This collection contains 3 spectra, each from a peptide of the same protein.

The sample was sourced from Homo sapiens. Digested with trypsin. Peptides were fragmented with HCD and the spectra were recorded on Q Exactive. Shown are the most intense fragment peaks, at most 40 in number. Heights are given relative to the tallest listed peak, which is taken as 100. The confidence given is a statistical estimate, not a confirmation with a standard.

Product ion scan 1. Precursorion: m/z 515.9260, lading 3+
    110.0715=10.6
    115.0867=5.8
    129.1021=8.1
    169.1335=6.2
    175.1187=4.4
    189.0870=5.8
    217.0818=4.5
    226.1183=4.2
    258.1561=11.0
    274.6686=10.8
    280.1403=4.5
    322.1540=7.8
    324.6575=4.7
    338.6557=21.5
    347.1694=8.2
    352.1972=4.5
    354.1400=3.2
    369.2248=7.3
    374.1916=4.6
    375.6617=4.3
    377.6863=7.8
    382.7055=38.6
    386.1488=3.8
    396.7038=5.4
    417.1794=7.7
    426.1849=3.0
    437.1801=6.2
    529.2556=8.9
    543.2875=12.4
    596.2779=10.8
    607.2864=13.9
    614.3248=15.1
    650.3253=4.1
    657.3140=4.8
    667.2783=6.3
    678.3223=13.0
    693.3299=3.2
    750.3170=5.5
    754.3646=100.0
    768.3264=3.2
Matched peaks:
y1: 175.1187
y3: 369.2248
y4: 529.2556
y5: 657.3140
y6: 754.3646
y6++: 377.6863
b2: 217.0818
b3: 354.1400
b5: 596.2779
b6: 693.3299
b6++: 347.1694
b7++: 396.7038
y3-NH3: 352.1972
b6-NH3++: 338.6557
a2: 189.0870
int(PQ): 226.1183
int(PQC[Carbamidomethyl]): 386.1488
immonium H: 110.0715
Candidate: SEHKNPVPQC[Carbamidomethyl]PPR
Match confidence: 99%
Alternative assignments: none found
Probably mixed in: AAHSEGNTTAGLDM[Oxidation]R [z=3] - b3 280.1403, y2 322.1540, y3 437.1801, y5 607.2864, b7 667.2783, y6 678.3223, b8 768.3264

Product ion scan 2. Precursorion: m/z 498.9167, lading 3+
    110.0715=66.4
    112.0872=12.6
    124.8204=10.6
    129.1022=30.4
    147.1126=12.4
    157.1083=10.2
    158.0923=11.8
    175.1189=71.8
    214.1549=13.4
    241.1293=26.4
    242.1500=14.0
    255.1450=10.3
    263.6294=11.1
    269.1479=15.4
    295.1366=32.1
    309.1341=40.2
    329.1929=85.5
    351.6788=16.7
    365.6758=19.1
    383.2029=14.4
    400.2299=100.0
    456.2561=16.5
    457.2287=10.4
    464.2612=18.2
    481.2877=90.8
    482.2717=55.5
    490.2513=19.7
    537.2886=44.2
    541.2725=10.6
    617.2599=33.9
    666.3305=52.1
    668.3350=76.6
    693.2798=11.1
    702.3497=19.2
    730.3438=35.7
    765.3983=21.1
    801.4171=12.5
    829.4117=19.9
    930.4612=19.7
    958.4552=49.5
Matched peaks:
y1: 175.1189
y3: 400.2299
y4: 537.2886
y4++: 269.1479
y5: 666.3305
y6: 765.3983
y6++: 383.2029
b3: 457.2287
b4: 617.2599
b4++: 309.1341
b5: 730.3438
b5++: 365.6758
b6: 829.4117
b7: 958.4552
y1-H2O: 157.1083
y1-NH3: 158.0923
a5: 702.3497
a6: 801.4171
a7: 930.4612
immonium H: 110.0715
immonium R-NH3: 112.0872
Candidate: RHYC[Carbamidomethyl]LVEHPQR
Match confidence: 99%
Alternative assignments: none found
Probably mixed in: RLGEPDGPR [z=2] - y3 329.1929, b4 456.2561, y5 541.2725, b6 668.3350

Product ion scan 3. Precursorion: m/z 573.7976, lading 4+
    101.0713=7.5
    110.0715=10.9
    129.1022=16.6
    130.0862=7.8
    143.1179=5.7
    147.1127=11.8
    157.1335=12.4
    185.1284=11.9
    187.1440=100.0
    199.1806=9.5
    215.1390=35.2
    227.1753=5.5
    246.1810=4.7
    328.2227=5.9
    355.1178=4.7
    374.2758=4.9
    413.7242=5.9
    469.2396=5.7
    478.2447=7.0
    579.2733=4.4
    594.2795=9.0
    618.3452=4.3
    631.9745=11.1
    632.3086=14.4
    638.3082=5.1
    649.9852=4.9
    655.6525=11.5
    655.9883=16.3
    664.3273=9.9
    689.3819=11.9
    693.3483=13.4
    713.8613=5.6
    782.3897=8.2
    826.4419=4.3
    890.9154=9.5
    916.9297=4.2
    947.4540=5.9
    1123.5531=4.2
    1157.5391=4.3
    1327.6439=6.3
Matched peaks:
y1: 147.1127
y2: 246.1810
y3: 374.2758
y5: 618.3452
y6: 689.3819
y7: 826.4419
y7++: 413.7242
y8++: 478.2447
y10: 1157.5391
y10++: 579.2733
y12: 1327.6439
y12++: 664.3273
y13++: 713.8613
y14++: 782.3897
y16++: 890.9154
y16+++: 594.2795
y17++: 947.4540
y17+++: 631.9745
y18+++: 655.6525
y19+++: 693.3483
b2: 215.1390
b3: 328.2227
y1-H2O: 129.1022
y1-NH3: 130.0862
y8-H2O++: 469.2396
a2: 187.1440
int(LA-CO): 157.1335
int(LA): 185.1284
int(LL-CO): 199.1806
int(LL): 227.1753
int(GC[Carbamidomethyl]H): 355.1178
immonium H: 110.0715
y17+++ 13C: 632.3086
y18+++ 13C: 655.9883
Candidate: TLLALGC[Carbamidomethyl]HVGISDEHAEDKVK
Match confidence: 99%
Alternative assignments: none found

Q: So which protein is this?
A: Ryanodine receptor 2 (RYR2, Q92736).